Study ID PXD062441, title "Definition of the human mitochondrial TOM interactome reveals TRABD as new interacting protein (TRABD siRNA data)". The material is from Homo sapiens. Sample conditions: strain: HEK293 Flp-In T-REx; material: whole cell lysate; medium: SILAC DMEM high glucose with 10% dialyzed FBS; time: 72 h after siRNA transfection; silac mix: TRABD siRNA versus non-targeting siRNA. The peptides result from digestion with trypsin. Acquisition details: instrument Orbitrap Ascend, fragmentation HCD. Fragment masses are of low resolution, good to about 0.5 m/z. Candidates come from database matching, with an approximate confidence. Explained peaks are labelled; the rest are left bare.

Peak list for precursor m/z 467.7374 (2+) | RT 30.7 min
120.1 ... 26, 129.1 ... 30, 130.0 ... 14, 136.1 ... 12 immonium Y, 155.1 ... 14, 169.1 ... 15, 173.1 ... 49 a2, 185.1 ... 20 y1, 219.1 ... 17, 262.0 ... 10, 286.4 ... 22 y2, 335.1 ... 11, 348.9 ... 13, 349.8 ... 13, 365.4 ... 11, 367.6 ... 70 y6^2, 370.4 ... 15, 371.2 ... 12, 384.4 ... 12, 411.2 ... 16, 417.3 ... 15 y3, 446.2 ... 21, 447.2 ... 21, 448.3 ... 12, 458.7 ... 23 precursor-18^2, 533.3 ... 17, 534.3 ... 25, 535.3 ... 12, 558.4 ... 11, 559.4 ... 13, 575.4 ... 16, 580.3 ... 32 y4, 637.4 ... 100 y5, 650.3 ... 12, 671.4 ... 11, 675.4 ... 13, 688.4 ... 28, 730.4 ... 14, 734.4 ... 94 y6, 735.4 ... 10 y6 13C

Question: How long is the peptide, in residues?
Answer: The peptide is 8 residues long.

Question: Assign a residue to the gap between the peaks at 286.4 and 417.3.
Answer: The observed gap, 130.9, agrees with the residue mass of methionine (M), 131.0.

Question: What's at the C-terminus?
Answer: R (arginine).

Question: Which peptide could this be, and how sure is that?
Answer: SLPGYMTR(+10) 0.99

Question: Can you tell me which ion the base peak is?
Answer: Peak at m/z 637.4, assigned y5: the last 5 residues (GYMTR), charge 1+.

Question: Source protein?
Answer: Isocitrate dehydrogenase [NAD] subunit beta, mitochondrial (IDH3B, O43837), residues 147 to 154.

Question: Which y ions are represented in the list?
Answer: y1, y2, y3, y4, y5 and y6.